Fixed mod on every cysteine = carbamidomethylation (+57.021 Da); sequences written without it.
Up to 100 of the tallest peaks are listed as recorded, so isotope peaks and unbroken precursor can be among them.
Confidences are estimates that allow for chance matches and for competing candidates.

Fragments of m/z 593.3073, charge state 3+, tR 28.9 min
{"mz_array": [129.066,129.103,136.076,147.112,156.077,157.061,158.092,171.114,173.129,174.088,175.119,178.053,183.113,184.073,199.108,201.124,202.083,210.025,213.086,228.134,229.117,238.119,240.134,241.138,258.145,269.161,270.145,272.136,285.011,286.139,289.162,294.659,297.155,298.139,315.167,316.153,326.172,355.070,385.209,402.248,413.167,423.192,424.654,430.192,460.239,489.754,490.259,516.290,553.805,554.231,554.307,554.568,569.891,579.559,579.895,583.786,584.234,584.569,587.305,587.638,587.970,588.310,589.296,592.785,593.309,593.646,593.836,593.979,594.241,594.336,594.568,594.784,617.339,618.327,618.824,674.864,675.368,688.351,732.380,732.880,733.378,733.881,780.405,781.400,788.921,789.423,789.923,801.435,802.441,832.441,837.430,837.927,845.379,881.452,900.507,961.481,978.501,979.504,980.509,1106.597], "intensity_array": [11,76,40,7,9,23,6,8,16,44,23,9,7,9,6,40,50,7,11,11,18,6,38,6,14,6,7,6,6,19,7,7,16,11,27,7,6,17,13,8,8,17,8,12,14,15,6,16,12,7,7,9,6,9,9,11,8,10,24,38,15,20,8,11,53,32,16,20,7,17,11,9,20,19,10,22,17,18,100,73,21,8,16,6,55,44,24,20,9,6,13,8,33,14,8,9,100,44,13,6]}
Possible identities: {"NSLDIEKPTYTNLNR": "very high"}
Chemical formula: C76H124N22O27
Monoisotopic mass: 1776.9006 Da
Error: -0.3 ppm
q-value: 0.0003
From protein: Tubulin alpha chain (tubA, P32255)
Species: Dictyostelium discoideum
Measured neutral mass: 1776.900 Da
Stretches of unproven order: none
Fragment assignments:
mz,ion
136.076,immonium Y
158.092,y1-NH3
171.114,internal PT-CO
173.129,internal SL-CO
174.088,a2
175.119,y1
183.113,internal SL-H2O
184.073,b2-H2O
199.108,internal PT
201.124,internal SL
202.083,b2
228.134,internal NL
229.117,internal LD
240.134,internal EK-H2O
241.138,internal EK-H2O M+1
258.145,internal EK
272.136,y2-NH3
289.162,y2
297.155,b3-H2O
298.139,b3-NH3
315.167,b3
316.153,internal SLD
402.248,y3
413.167,b4-NH3
430.192,b4
489.754,y8++
490.259,y8++ M+1
516.290,y4
553.805,y9++
554.307,y9++ M+1
587.305,prec-H2O+++
587.638,prec-NH3+++
587.970,prec-NH3+++ M+1
588.310,prec-NH3+++ M+2
593.309,prec+++
593.646,prec+++ M+1
593.979,prec+++ M+2
617.339,y5
618.327,y10++
618.824,y10++ M+1
674.864,y11++
675.368,y11++ M+1
732.380,y12++
732.880,y12++ M+1
733.378,y12++ M+2
733.881,y12++ M+3
780.405,y6
788.921,y13++
789.423,y13++ M+1
789.923,y13++ M+2
832.441,y14++
881.452,y7
961.481,y8-NH3
978.501,y8
979.504,y8 M+1
980.509,y8 M+2
1106.597,y9

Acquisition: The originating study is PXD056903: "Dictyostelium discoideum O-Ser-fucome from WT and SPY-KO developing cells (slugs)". Organism: Dictyostelium discoideum. O-fucosylated proteins of Dictyostelium discoideum slugs were captured by immunoprecipitation with anti-O-Ser-fucose antibodies. Wild-type AX3 was compared with a spy knockout lacking the O-fucosyltransferase, using three biological replicates with three technical replicates each. Recorded for this sample: strain: AX3; genotype: wild type; treatment: immunoprecipitation with anti-O-Ser-fucose antibody; extract: anti-FOS immunoprecipitate. Digestion enzyme: trypsin. Peptides were fragmented with HCD and the spectra were recorded on Q Exactive Plus.